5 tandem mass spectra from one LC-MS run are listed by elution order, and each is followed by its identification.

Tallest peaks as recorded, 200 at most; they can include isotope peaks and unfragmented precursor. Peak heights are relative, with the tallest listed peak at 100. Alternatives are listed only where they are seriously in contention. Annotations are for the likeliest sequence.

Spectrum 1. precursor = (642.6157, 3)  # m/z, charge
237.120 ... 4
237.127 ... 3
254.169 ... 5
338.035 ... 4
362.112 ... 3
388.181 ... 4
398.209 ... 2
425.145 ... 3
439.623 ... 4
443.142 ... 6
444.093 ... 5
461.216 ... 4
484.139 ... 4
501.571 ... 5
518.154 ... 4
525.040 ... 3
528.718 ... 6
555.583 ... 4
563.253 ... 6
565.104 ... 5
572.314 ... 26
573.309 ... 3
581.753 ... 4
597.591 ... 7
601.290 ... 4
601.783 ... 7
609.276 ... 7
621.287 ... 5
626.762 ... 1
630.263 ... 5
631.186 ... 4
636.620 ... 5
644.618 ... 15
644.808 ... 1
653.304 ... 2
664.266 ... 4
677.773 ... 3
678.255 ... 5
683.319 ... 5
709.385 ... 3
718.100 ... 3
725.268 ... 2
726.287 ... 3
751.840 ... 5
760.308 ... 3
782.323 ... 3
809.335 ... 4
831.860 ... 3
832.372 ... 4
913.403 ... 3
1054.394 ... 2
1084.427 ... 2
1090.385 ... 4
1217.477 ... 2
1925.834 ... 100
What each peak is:
mz,ion
572.314,y5+
709.385,y6+ +H
601.290,y11++
425.145,b3+ +TYC(cam)
725.268,b5+ +HY
1054.394,b9+
1217.477,b10+ +Y
677.773,b11++ +H
726.287,b12++ +P
237.127,a2+
636.620,prec-H2O+++
1925.834,prec+
Peptide matches: {"TYC(cam)HYGTGNYHPQTAR": "90%"}
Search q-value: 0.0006; Species: Caulobacter vibrioides; Observed mass: 1924.825 Da

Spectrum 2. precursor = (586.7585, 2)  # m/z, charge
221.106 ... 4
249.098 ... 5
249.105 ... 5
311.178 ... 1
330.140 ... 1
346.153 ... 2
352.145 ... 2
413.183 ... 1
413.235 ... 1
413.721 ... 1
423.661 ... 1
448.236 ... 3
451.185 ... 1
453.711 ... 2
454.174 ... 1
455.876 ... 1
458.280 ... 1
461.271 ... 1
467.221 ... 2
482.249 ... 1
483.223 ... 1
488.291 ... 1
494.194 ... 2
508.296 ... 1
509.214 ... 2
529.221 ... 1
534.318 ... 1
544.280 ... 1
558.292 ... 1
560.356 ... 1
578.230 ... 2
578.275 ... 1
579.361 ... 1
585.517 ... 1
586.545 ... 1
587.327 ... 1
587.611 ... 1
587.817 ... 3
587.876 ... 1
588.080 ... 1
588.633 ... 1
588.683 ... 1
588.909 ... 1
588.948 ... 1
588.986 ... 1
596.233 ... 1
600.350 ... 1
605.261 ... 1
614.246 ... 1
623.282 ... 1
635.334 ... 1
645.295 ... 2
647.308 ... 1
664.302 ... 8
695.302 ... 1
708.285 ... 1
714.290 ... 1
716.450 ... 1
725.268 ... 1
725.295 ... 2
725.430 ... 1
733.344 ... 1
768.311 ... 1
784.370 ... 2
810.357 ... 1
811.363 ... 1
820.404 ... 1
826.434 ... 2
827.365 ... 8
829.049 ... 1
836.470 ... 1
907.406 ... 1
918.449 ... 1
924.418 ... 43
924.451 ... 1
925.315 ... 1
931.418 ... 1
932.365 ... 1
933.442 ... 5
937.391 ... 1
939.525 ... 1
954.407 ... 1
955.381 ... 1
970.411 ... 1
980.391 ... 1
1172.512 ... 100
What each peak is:
mz,ion
448.236,y3+ +WSR
664.302,y5+ +SE
827.365,y6+ +Y
924.418,y7+ +P
249.098,b2+ +(pyro)-QH
346.153,b3+ +P
509.214,b4+ +Y
725.295,b6+ +SE
810.357,y6-NH3+
907.406,y7-NH3+
453.711,y7-H2O++
578.230,b5-H2O+
980.391,b8-H2O+
221.106,a2+
1172.512,prec+
Peptide matches: {"(pyro)-QHPYSEWSR": "98%"}
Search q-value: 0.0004; Species: Caulobacter vibrioides; Observed mass: 1171.502 Da

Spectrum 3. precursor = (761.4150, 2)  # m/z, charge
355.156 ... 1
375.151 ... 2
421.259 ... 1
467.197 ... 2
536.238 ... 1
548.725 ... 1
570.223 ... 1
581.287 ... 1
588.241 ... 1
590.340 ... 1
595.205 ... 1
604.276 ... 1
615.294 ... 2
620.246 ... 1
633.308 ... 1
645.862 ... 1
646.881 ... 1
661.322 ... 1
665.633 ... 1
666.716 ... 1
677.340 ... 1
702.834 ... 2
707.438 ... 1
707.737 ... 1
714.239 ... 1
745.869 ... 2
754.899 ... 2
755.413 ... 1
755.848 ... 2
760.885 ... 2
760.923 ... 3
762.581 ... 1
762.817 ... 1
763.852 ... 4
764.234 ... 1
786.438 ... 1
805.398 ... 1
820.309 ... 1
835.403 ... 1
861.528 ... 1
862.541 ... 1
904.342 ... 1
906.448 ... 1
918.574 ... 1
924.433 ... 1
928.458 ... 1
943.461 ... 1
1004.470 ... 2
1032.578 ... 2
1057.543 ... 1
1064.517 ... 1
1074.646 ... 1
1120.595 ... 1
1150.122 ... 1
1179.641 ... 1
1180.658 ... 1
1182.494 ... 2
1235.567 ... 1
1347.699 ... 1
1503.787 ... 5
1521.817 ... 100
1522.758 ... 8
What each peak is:
mz,ion
861.528,y7+
1032.578,y9+ +NG
1179.641,y10+ +F
590.340,y10++
646.881,y11++ +I
604.276,b5+
943.461,b9+
1347.699,b12+ +IYK
1521.817,prec+
Peptide matches: {"NDIFNGPGKIYKR": "90%"}
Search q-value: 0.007; Species: Caulobacter vibrioides; Observed mass: 1520.815 Da

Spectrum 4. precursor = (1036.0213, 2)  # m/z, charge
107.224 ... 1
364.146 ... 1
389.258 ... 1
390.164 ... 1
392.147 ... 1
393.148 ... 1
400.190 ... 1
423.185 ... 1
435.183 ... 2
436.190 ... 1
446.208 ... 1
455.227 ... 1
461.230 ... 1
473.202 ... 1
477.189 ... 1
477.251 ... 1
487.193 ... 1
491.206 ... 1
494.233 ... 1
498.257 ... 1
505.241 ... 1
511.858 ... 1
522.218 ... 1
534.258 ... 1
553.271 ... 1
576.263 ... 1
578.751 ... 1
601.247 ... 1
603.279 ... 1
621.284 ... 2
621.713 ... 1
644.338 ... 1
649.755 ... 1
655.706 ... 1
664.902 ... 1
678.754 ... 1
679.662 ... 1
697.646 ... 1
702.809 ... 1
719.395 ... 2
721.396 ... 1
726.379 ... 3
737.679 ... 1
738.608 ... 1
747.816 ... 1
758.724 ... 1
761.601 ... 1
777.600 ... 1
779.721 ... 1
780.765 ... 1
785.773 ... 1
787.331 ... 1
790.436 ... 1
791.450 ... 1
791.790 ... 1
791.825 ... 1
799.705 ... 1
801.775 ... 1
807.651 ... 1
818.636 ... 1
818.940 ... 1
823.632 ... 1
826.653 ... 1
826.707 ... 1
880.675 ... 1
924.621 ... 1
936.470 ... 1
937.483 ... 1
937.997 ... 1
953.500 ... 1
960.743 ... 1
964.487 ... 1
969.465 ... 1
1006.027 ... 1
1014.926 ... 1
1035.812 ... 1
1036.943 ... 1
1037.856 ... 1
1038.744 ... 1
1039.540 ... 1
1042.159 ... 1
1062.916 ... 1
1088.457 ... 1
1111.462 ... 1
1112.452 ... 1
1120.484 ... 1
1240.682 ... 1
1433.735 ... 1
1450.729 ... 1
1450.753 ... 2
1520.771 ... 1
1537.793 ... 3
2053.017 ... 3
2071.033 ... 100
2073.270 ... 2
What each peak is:
mz,ion
389.258,y3+ +NKK
719.395,y7+
790.436,y8+ +A
953.500,y9+ +Y
1450.753,y14+
1537.793,y15+ +S
818.940,y16++ +V
364.146,b3+ +AEY
435.183,b4+ +A
534.258,b5+ +V
621.284,b6+ +S
936.470,y9-NH3+
1433.735,y14-NH3+
1520.771,y15-NH3+
603.279,b6-H2O+
2071.033,prec+
436.190,b4+ iso1
Peptide matches: {"AEYAVSPDTAIYATATGNKK": "90%"}
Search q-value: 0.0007; Species: Caulobacter vibrioides; Observed mass: 2070.028 Da

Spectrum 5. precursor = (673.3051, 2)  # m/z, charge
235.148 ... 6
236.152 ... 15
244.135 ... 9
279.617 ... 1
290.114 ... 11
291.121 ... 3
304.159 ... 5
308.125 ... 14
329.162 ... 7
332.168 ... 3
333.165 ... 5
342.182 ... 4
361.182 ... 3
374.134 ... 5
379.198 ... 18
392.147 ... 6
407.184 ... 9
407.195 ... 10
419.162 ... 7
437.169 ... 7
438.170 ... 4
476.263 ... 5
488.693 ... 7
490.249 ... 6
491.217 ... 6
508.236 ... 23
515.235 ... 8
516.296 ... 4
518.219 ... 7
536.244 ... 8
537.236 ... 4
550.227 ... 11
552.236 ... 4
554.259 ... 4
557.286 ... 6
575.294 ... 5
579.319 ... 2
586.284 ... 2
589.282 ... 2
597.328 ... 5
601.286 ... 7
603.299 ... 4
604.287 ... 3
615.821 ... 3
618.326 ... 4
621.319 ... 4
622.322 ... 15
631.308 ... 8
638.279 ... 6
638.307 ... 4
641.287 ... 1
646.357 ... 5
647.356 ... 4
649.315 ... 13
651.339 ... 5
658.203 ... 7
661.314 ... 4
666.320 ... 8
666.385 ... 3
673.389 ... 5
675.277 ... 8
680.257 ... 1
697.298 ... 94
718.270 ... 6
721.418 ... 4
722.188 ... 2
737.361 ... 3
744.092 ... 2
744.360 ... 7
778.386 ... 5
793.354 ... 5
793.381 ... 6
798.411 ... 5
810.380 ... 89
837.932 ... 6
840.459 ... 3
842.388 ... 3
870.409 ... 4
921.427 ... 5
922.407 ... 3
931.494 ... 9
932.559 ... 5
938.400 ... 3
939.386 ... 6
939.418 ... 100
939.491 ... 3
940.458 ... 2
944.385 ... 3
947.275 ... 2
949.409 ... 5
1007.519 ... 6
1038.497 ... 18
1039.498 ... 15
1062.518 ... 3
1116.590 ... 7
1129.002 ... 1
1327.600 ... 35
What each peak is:
mz,ion
304.159,y2+ +ER
550.227,y4+ +DM
697.298,y5+ +F
810.380,y6+ +L
939.418,y7+ +E
1038.497,y8+ +V
601.286,y9++ +Y
308.125,b3+ +GSY
407.195,b4+ +V
536.244,b5+ +E
649.315,b6+ +L
793.354,y6-NH3+
921.427,y7-H2O+
922.407,y7-NH3+
290.114,b3-H2O+
518.219,b5-H2O+
631.308,b6-H2O+
778.386,b7-H2O+
379.198,a4+
1039.498,y8+ iso1
Peptide matches: {"GSYVELFDMER": "99%"}
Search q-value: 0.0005; Species: Caulobacter vibrioides; Observed mass: 1344.596 Da

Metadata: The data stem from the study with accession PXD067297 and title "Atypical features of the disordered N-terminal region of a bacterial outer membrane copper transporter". Origin (species): Caulobacter vibrioides NA1000. The sample: strain: NA1000; medium: PYE. Enzyme used for proteolysis: trypsin. Instrument used: timsTOF Pro.